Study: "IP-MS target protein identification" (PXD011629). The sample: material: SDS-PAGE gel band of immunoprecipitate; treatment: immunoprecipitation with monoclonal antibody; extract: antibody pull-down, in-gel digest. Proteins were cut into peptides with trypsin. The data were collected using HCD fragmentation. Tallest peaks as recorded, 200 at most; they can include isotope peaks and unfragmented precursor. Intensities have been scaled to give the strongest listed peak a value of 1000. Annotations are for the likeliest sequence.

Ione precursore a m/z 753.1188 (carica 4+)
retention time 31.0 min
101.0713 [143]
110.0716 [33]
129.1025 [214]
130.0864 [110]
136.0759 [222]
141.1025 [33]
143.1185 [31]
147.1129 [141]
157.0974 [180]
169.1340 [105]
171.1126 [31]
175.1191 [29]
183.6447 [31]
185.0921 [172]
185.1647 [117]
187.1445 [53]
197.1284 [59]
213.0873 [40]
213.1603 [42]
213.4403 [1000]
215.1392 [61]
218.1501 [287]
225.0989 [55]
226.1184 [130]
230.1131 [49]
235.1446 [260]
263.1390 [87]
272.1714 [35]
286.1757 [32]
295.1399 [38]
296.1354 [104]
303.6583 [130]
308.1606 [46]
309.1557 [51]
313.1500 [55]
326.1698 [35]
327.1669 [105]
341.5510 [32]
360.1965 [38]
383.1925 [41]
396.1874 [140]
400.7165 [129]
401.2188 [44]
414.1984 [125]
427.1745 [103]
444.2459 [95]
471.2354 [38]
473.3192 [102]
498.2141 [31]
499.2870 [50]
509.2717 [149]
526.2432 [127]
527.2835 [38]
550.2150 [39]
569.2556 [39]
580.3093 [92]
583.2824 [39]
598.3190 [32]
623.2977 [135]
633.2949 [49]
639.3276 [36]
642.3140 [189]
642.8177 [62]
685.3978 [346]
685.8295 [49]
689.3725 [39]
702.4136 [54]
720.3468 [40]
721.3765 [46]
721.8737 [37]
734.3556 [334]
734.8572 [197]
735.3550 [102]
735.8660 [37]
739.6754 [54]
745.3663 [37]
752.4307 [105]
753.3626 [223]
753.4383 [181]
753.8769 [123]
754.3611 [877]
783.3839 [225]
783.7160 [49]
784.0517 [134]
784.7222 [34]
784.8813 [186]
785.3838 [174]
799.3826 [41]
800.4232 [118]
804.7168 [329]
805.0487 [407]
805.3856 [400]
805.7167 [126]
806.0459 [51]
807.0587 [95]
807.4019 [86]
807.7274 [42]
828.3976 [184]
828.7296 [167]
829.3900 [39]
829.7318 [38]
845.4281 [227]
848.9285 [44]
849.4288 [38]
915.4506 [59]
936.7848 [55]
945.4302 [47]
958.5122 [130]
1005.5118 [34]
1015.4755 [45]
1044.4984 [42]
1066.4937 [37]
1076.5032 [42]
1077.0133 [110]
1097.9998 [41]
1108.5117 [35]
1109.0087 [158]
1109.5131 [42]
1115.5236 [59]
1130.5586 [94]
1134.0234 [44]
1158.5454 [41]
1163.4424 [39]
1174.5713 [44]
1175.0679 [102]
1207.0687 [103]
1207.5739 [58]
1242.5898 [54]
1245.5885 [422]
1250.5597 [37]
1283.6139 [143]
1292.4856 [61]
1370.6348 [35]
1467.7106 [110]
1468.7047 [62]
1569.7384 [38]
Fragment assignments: y1 (147.1129), y2 (218.1501), y4 (444.2459), y7 (800.4232), y7 2+ (400.7165), y8 (915.4506), y9 (1044.4984), y10 (1115.5236), y12 (1283.6139), y12 2+ (642.3140), y13 2+ (685.8295), y14 (1467.7106), y14 2+ (734.3556), y15 2+ (784.8813), y16 2+ (848.9285), y19 2+ (1015.4755), y21 2+ (1108.5117), y23 3+ (804.7168), y24 3+ (828.3976), b2 (185.0921), b3 (313.1500), b4 (414.1984), b5 (527.2835), b6 (598.3190), y1-H2O (129.1025), y1-NH3 (130.0864), b3-H2O (295.1399), b5-H2O (509.2717), b6-H2O (580.3093), a2 (157.0974), a5 (499.2870), int. TLA (286.1757), int. PQT-H2O (309.1557), int. PQT (327.1669), int. PVGE (383.1925), int. PVGEDA (569.2556), immonium Q (101.0713), y7 2+ isotope (401.2188), y12 2+ isotope (642.8177), y14 2+ isotope (734.8572), y14 2+ 2nd isotope (735.3550), y15 2+ isotope (785.3838), y23 3+ isotope (805.0487), y23 3+ 2nd isotope (805.3856), y23 3+ 3rd isotope (805.7167), y24 3+ isotope (828.7296), y16 2+ isotope (849.4288), y14 isotope (1468.7047)
Top hit: SPQTLAPVGEDAM(ox)KTPSPAAEDAREPEAK
Reliability: very high
Could also be: none
Chemical formula: C126H205N35O48S
Share of listed intensity explained: 40%
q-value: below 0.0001
Protein's organism: Homo sapiens
Measured neutral mass: 3008.446 Da